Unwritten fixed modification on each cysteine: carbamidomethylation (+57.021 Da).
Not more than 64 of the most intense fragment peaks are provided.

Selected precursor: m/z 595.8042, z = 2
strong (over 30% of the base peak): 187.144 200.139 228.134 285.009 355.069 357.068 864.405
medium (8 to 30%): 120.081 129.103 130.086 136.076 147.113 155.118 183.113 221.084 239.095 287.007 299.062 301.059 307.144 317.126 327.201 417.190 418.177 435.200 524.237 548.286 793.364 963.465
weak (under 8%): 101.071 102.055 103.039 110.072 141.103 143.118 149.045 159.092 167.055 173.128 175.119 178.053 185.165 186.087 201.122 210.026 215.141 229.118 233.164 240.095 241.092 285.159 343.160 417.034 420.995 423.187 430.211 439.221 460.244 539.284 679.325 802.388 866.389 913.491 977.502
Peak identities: y1 +K 147.113 | y2 +C 307.144 | y3 +Q 435.200 | y4 +L 548.286 | y5 +M 679.325 | y6 +N 793.364 | y7 +A 864.405 | y8 +V 963.465 | b2 +NL 228.134 | b3 +V 327.201 | y1-H2O 129.103 | y1-NH3 130.086 | y3-H2O 417.190 | y3-NH3 418.177 | a2 200.139 | internal-ANM 317.126 | internal-ANML 430.211 | Imm-Q 101.071
Top candidate: NLVANMLQCK
Match confidence: near certain
PTMs: only the fixed ones | Formula: C49H87N15O15S2 | Precursor mass error: -0.8 ppm | Cleavages seen: 8 of 9 | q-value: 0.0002 | Observed mass: 1189.594 Da

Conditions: The proteins underwent trypsin digestion. MS/MS acquired on Orbitrap Fusion. These are deconvoluted peaks, so an ion of higher charge, the precursor included, can appear at its 1+ m/z.